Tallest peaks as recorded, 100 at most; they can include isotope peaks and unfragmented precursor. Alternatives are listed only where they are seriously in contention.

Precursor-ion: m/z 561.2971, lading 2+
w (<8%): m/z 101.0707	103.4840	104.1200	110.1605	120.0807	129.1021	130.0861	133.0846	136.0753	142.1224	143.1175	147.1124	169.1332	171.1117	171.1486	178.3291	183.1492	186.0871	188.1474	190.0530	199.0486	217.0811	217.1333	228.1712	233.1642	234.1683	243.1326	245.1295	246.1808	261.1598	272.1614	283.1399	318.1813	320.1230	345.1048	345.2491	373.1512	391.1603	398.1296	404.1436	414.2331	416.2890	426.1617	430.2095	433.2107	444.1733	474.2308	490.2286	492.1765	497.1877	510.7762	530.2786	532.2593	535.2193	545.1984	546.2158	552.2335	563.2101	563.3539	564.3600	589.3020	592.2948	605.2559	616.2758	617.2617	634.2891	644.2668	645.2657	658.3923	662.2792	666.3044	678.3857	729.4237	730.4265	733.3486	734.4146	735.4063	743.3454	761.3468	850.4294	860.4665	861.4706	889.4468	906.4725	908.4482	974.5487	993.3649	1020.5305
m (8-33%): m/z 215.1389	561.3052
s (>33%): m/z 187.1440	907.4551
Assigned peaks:
y(1) 147.1124
y(2) 246.1808
y(3) 345.2491
y(4) 416.2890
y(5) 563.3539
y(6) 678.3857
y(7) 735.4063
y(8) 850.4294
y(9) 907.4551
y(10) 1020.5305
y(10)^2+ 510.7762
b(2) 215.1389
b(3) 272.1614
y(1)-H2O 129.1021
y(1)-NH3 130.0861
y(2)-H2O 228.1712
y(9)-H2O 889.4468
a(2) 187.1440
int. IG-CO 143.1175
int. IG 171.1117
int. FAV 318.1813
int. GN(deam)F 320.1230
int. GDGN(deam) 345.1048
int. GN(deam)FA 391.1603
int. N(deam)FAV 433.2107
Imm-F 120.0807
a(2) isotope 188.1474
y(5) isotope 564.3600
Best hit: TIGDGN(deam)FAVVK
Reliability: 0.99
Elemental formula: C50H80N12O17
Matched intensity: 70%
Bond coverage: 10 of 10
Protein match: Serine/threonine-protein kinase DCLK1 (DCLK1, O15075)
Residues: 395-405
Species: Homo sapiens
Observed mass: 1120.580 Da

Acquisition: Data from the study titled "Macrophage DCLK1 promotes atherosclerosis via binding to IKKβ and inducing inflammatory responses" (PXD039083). The sample comes from Homo sapiens. Experimental condition: strain: HEK293T; material: cell lysate immunoprecipitate; genotype: Flag-DCLK1 overexpression; extract: co-immunoprecipitation. The protease here was trypsin. Instrument and fragmentation method: Q Exactive Plus, HCD.